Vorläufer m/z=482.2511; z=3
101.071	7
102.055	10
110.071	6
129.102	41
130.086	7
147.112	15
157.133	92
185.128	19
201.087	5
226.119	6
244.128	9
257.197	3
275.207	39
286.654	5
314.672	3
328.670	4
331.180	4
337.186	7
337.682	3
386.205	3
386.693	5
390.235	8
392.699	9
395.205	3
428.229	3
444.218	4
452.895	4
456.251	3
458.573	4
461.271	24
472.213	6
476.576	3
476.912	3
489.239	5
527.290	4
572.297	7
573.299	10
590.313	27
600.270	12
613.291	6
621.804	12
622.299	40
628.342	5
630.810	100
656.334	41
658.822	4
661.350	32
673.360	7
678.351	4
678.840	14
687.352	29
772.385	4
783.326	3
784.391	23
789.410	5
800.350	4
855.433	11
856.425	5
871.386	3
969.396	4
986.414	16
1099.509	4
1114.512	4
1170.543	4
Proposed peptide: ALDRAEQAEADKK (tentative, 50%); alternatively AIDRAEQAEADKK (tentative, 50%)
The I/L forms fit the peaks equally well.
Explained peaks (top candidate):
- immonium Q, 101.071
- immonium E, 102.055
- y1-18, 129.102
- y1-17, 130.086
- y1, 147.112
- a2, 157.133
- b2, 185.128
- AE internal, 201.087
- DK internal, 244.128
- y2-18, 257.197
- y2, 275.207
- y5-18^2+, 286.654
- b6^2+, 328.670
- y6^2+, 331.180
- y7-18^2+, 386.205
- y7-17^2+, 386.693
- y3, 390.235
- b7^2+, 392.699
- y7^2+, 395.205
- b4, 456.251
- y12^3+, 458.573
- y4, 461.271
- DRAE internal, 472.213
- precursor-17^3+, 476.576
- precursor-17^3+ M+1, 476.912
- b5, 527.290
- y5-18, 572.297
- y10^2+, 573.299
- y5, 590.313
- y11-18^2+, 621.804
- y11-17^2+, 622.299
- a6, 628.342
- y11^2+, 630.810
- b6, 656.334
- y6, 661.350
- y12-18^2+, 678.351
- y12-17^2+, 678.840
- y12^2+, 687.352
- y7-17, 772.385
- b7, 784.391
- y7, 789.410
- b8, 855.433
- b11, 1170.543

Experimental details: Source species: Homo sapiens. Peptides were fragmented with HCD.